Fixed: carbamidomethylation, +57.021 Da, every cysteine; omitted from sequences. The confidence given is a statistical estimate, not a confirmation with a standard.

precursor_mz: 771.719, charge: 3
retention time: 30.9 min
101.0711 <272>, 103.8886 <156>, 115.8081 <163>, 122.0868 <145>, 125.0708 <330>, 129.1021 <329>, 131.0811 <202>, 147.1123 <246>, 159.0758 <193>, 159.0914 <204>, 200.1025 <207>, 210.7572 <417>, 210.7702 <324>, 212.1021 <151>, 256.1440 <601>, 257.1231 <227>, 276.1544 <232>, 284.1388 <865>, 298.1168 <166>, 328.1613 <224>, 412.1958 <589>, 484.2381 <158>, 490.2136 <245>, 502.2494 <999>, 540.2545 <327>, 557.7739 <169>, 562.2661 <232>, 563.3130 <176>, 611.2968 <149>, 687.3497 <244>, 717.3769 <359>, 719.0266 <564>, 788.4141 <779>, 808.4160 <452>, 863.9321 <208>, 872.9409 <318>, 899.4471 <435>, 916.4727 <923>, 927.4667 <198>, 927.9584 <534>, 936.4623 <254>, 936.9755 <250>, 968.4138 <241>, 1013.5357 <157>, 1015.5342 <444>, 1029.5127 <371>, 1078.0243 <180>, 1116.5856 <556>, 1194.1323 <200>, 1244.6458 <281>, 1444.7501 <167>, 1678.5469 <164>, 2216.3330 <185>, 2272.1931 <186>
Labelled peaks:
ion	m/z
y1	147.1123
y2	276.1544
y4	502.2494
y6	717.3769
y7	788.4141
y8	916.4727
y9	1015.5342
y10	1116.5856
y11	1244.6458
y15++	808.4160
y18++	1029.5127
y19+++	719.0266
b2	159.0758
y1-H2O	129.1021
y4-H2O	484.2381
y8-NH3	899.4471
y16-NH3++	863.9321
y17-H2O++	927.4667
y17-NH3++	927.9584
a2	131.0811
int(QA)	200.1025
int(PW-CO)	256.1440
int(QQ)	257.1231
int(PW)	284.1388
int(QQA)	328.1613
int(PWQ)	412.1958
int(PWQQ)	540.2545
Imm-Q	101.0711
Imm-W	159.0914
Ranking:
#1 ASPWQQATAQQTVQASKPEEK 99%
Modifications: none
Chemical formula: C99H157N29O35
Theoretical neutral mass: 2312.1397 Da
Bond coverage: 12 of 20
Source protein: Protein CDV3 homolog (LOC116291778, A0A6P8HQD0)
Measured neutral mass: 2312.135 Da

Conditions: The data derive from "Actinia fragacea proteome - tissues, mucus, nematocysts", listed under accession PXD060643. Source organism: Actinia fragacea. The sample: extract: SDT buffer protein extract, trypsin digest. Enzymatic digestion was performed using trypsin. Instrument | Q Exactive HF.